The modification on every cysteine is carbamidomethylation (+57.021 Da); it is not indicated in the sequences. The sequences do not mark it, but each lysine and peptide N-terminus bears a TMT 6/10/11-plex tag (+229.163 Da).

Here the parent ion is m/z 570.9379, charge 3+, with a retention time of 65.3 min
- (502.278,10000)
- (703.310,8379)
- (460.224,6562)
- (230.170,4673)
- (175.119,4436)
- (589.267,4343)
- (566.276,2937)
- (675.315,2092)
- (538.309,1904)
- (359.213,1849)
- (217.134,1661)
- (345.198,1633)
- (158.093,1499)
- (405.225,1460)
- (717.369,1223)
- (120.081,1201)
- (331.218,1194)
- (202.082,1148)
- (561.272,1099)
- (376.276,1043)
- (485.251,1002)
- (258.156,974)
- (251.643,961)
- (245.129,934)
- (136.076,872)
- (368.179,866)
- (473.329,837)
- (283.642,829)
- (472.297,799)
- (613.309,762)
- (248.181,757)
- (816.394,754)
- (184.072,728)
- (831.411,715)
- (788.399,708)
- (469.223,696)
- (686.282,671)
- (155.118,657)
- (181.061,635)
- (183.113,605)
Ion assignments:
  175.119 y1
  469.223 y3
  566.276 y4
  283.642 y4(2+)
  345.198 b1
  460.224 b2
  589.267 b3
  703.310 b4
  816.394 b5
  158.093 y1-NH3
  258.156 y2-CH4SO
  405.225 y3-CH4SO
  502.278 y4-CH4SO
  251.643 y4-CH4SO(2+)
  717.369 y6-CH4SO
  831.411 y7-CH4SO
  686.282 b4-NH3
  561.272 a3
  675.315 a4
  788.399 a5
  184.072 internal NS-H2O
  202.082 internal NS
  217.134 internal PF-CO
  245.129 internal PF
  120.081 imm F
  230.170 tag ion
Possible peptides:
1. DDENINSQPFM[Oxidation]R [very high, 99%]
Mods: oxidation on M11
Molecular formula: C68[13C]4H112N19[15N]O26S
Theoretical neutral mass: 1709.7882 Da
Intensity explained: 82%
Organism: Emiliania huxleyi
Precursor neutral mass: 1709.792 Da
Order taken from the database: N6-Q8, F10-M11

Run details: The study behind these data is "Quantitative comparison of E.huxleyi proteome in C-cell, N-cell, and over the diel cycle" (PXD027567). Species: Emiliania huxleyi. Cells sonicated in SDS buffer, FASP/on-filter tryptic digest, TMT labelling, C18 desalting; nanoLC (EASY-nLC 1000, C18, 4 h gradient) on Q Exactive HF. Proteins were proteolysed with trypsin. The measurements used Q Exactive HF as the mass spectrometer and HCD for fragmentation.